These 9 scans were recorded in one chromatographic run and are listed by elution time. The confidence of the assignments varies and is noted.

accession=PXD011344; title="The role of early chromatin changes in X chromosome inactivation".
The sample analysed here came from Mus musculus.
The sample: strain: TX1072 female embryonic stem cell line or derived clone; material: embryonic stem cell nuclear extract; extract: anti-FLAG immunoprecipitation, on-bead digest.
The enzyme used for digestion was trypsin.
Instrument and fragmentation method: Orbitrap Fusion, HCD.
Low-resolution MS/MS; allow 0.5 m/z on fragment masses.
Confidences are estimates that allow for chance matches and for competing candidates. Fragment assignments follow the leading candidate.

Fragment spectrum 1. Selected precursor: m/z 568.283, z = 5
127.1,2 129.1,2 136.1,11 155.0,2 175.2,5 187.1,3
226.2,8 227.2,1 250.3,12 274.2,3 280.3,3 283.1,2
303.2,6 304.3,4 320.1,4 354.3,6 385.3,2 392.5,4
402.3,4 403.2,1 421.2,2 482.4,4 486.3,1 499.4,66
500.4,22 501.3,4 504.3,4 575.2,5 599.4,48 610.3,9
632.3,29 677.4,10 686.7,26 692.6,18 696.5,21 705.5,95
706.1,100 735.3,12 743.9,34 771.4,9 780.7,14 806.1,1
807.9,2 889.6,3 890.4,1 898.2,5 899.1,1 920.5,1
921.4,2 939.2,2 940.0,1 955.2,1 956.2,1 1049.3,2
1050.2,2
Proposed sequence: unidentified

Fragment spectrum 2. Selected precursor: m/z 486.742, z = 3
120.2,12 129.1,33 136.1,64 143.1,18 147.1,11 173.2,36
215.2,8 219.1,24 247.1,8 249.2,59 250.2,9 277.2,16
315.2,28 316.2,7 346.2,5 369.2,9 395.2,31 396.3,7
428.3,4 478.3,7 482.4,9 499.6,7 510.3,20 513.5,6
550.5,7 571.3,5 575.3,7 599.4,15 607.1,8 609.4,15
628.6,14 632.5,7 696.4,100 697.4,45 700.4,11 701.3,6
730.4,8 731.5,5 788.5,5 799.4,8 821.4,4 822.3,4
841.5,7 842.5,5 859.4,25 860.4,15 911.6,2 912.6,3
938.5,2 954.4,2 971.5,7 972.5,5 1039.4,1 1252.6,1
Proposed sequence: no confident match

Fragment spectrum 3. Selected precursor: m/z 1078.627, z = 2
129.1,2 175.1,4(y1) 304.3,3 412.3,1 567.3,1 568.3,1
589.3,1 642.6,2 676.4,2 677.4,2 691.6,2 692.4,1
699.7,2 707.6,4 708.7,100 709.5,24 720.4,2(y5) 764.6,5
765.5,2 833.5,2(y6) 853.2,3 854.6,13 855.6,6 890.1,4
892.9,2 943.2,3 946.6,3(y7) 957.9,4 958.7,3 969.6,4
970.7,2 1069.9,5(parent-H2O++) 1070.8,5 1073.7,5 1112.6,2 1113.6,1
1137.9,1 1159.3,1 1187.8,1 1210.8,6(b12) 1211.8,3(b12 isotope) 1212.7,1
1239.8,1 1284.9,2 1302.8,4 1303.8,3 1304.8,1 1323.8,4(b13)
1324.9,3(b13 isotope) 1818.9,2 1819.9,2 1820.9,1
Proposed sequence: NLDTIGVAVDLVLLFRELR, tentative, 60%; alternatively another sequence or form, tentative, 40%

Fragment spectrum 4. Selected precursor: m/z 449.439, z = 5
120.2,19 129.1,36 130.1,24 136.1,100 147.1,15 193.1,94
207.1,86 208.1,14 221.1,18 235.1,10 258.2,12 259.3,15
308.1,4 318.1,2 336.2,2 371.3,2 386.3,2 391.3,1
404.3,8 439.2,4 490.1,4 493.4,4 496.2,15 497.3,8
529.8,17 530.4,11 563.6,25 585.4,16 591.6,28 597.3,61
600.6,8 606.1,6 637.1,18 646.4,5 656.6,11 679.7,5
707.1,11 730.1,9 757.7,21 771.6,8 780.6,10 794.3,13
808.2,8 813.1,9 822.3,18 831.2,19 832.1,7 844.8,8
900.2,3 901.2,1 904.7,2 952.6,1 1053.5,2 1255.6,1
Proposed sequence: unknown

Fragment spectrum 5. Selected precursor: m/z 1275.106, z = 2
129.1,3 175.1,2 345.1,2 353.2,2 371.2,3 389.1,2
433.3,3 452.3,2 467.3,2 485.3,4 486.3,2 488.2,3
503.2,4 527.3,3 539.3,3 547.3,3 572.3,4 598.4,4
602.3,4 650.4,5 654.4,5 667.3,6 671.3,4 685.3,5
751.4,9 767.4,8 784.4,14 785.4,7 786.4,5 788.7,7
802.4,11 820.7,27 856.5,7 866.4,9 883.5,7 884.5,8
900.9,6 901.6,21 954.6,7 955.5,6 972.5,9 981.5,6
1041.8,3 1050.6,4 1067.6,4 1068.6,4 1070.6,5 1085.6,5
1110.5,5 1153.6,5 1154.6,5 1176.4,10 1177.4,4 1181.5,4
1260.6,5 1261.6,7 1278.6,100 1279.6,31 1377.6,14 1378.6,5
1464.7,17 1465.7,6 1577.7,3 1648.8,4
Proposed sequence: none found

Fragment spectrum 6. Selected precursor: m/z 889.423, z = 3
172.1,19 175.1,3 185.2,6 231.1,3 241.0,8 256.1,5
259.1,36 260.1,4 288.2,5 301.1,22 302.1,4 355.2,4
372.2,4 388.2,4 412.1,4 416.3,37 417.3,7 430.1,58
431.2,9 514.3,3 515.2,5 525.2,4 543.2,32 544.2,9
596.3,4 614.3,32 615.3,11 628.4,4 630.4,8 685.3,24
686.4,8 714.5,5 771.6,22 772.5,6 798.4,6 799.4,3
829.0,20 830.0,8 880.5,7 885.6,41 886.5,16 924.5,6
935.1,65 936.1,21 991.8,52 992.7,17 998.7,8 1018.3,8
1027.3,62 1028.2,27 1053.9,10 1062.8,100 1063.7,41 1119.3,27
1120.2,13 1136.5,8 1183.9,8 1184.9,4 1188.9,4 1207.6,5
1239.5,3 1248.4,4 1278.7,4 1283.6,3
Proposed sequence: no reliable match

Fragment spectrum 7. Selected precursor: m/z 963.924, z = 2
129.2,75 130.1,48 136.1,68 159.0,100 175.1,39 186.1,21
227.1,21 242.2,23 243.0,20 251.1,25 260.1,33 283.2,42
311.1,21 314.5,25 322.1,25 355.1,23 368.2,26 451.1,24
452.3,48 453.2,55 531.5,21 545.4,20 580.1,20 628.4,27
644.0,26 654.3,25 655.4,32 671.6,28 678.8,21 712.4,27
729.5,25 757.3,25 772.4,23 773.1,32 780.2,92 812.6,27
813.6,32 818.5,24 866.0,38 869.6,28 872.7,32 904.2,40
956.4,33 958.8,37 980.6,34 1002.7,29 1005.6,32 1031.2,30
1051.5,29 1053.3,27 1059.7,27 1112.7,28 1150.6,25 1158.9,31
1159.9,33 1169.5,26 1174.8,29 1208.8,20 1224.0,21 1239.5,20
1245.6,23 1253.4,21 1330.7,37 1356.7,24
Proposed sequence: not identified

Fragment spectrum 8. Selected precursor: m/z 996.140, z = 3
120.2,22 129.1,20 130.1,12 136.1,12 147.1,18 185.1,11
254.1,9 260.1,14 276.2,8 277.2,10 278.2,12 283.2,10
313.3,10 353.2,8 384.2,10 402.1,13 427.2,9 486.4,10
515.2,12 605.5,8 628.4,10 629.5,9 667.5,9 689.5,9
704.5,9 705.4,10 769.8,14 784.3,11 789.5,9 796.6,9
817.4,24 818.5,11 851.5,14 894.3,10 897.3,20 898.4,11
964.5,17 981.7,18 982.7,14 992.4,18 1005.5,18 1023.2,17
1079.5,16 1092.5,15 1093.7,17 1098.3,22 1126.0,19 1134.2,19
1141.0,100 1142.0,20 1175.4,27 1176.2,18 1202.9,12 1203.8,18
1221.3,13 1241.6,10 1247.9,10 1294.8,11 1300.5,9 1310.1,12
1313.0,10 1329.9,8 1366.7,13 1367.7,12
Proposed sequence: unidentified

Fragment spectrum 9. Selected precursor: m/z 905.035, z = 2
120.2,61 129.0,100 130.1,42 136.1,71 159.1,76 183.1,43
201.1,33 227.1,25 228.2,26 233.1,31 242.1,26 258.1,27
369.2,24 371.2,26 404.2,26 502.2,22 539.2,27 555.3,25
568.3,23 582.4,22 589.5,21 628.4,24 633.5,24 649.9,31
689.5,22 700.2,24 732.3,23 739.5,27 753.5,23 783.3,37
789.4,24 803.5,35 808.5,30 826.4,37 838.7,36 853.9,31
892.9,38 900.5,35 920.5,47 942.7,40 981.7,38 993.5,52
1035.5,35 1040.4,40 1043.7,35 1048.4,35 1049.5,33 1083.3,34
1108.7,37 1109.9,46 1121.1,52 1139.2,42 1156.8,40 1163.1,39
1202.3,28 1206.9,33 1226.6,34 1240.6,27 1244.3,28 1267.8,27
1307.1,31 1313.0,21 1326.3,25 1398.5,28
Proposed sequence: unassigned